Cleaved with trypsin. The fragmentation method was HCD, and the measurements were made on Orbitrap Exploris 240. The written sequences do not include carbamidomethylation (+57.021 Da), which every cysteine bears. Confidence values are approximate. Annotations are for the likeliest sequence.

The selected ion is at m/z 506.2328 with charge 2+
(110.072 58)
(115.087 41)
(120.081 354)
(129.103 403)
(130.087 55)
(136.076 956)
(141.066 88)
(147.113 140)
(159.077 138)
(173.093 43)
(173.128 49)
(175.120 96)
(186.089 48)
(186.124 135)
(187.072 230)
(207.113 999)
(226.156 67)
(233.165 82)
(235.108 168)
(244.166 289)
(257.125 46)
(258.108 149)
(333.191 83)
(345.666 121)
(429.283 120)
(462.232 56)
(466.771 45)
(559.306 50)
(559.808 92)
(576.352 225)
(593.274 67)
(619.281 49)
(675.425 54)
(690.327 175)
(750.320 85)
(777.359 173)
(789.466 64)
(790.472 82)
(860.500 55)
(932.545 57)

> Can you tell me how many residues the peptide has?
Number of residues: 9.

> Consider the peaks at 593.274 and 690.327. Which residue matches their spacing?
Here the gap is 97.053, a match for proline (P) with its residue mass of 97.053.

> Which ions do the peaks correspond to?
- 207.11: a2
- 120.08: imm. F
- 690.33: y6
- 777.36: y7
- 235.11: b2
- 345.67: y6²⁺
- 175.12: y1
- 333.19: y3
- 593.27: y5
- 462.23: y4

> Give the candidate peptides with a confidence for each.
SFSPMESAR (confidence 0.99)

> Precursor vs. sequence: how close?
Error in ppm: +1.9 (calculated m/z 506.2318).

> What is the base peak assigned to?
m/z 207.113 is identified as a2, representing the first 2 residues (SF), charge 1+, minus CO.